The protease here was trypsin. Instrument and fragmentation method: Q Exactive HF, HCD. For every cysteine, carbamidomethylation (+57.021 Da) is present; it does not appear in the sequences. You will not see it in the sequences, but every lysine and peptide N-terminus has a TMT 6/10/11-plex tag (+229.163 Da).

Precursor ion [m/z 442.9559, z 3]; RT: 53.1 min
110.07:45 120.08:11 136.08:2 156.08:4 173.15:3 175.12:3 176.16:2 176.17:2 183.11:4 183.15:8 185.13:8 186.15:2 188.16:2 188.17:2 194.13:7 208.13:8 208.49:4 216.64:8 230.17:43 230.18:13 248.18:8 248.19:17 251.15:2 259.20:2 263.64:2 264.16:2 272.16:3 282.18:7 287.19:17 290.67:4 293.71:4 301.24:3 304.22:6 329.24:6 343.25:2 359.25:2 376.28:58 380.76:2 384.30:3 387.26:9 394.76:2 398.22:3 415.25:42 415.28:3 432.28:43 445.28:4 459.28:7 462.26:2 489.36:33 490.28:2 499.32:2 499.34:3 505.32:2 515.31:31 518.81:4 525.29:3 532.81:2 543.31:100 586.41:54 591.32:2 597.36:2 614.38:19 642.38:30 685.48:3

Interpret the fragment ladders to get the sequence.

Precursor at m/z 442.9559 and 3+, hence neutral mass 1325.846 Da.

y ladder as read from the C-terminus, with water plus a proton (19.018) as the base:
y1 376.28: +357.26 = K(+229.16)
y2 489.36: +113.08 = L/I
y3 586.41: +97.05 = P
y4 685.48: +99.07 = V
Difference between MH+ and the last y ion: 641.37 = an open gap

b fragments, read from the N-terminus, starting with one proton (1.007):
b1 287.19: +286.18 = G with the terminal +229.16
b2 415.25: +128.06 = Q
b3 543.31: +128.06 = Q
b4 642.38: +99.07 = V

We match the spectrum to GQQVVPLK, calculated mass 1325.844 Da. The masses do not tell L from I, so that choice is not read from the ladders.

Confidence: confident
Fragment annotation: tag ion at 230.17, a1 at 259.20, b1 at 287.19, y3^2+ at 293.71, y1-17 at 359.25, y1 at 376.28, a2 at 387.26, b2-17 at 398.22, b2 at 415.25, y2 at 489.36, a3 at 515.31, b3 at 543.31, y3 at 586.41, a4 at 614.38, b4 at 642.38, y4 at 685.48